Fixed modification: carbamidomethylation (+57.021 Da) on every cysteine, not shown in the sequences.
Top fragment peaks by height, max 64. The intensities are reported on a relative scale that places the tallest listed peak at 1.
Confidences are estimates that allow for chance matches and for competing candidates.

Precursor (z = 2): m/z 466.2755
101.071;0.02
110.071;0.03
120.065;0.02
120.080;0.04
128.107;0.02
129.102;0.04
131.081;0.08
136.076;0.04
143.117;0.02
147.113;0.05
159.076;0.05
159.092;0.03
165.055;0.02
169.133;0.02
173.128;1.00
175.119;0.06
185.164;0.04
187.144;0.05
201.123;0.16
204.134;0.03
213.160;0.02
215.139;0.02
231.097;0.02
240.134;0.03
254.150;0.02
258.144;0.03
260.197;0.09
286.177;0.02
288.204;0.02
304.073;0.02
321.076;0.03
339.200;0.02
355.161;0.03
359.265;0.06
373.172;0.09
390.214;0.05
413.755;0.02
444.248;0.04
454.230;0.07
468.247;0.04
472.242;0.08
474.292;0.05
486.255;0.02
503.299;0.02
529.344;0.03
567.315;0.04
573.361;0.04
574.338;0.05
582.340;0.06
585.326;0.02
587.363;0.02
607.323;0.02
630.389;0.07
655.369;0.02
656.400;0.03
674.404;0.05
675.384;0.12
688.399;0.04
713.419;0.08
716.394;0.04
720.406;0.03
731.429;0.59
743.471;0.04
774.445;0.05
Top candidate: SLGTVDVLK [high]
Modifications: none
Formula: C41H74N10O14
Monoisotopic mass: 930.5386 Da
Precursor error: -2.3 ppm
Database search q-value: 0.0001
From protein: Cytochrome P450 20A1 (CYP20A1, Q6UW02)
Species: Homo sapiens
Cleavage: one end was not made by the enzyme
Stretches of unproven order: S1-L2
Fragment assignments:
101.071;0.02 "unassigned"
110.071;0.03 "unassigned"
120.065;0.02 "unassigned"
120.080;0.04 "unassigned"
128.107;0.02 "unassigned"
129.102;0.04 "y1-H2O"
131.081;0.08 "int GT-CO"
136.076;0.04 "unassigned"
143.117;0.02 "unassigned"
147.113;0.05 "y1"
159.076;0.05 "int GT"
159.092;0.03 "unassigned"
165.055;0.02 "unassigned"
169.133;0.02 "unassigned"
173.128;1.00 "a2"
175.119;0.06 "unassigned"
185.164;0.04 "int VL-CO"
187.144;0.05 "unassigned"
201.123;0.16 "b2"
204.134;0.03 "unassigned"
213.160;0.02 "int VL"
215.139;0.02 "unassigned"
231.097;0.02 "unassigned"
240.134;0.03 "b3-H2O"
254.150;0.02 "unassigned"
258.144;0.03 "b3"
260.197;0.09 "y2"
286.177;0.02 "unassigned"
288.204;0.02 "unassigned"
304.073;0.02 "unassigned"
321.076;0.03 "unassigned"
339.200;0.02 "unassigned"
355.161;0.03 "unassigned"
359.265;0.06 "y3"
373.172;0.09 "int GTVD"
390.214;0.05 "unassigned"
413.755;0.02 "y8-H2O^2+"
444.248;0.04 "unassigned"
454.230;0.07 "unassigned"
468.247;0.04 "unassigned"
472.242;0.08 "unassigned"
474.292;0.05 "y4"
486.255;0.02 "unassigned"
503.299;0.02 "unassigned"
529.344;0.03 "unassigned"
567.315;0.04 "unassigned"
573.361;0.04 "y5"
574.338;0.05 "unassigned"
582.340;0.06 "unassigned"
585.326;0.02 "unassigned"
587.363;0.02 "unassigned"
607.323;0.02 "unassigned"
630.389;0.07 "unassigned"
655.369;0.02 "unassigned"
656.400;0.03 "y6-H2O"
674.404;0.05 "y6"
675.384;0.12 "unassigned"
688.399;0.04 "unassigned"
713.419;0.08 "y7-H2O"
716.394;0.04 "unassigned"
720.406;0.03 "unassigned"
731.429;0.59 "y7"
743.471;0.04 "unassigned"
774.445;0.05 "unassigned"

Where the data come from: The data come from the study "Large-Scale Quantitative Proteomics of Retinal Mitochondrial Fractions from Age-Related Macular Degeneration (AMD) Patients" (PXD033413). The sample analysed here came from Homo sapiens. Conditions of this sample: material: retinal pigment epithelium, organelle-enriched fraction; clinical group: early AMD (Minnesota Grading System stage 2). Protease: trypsin. Note that the instrument was Orbitrap Fusion Lumos.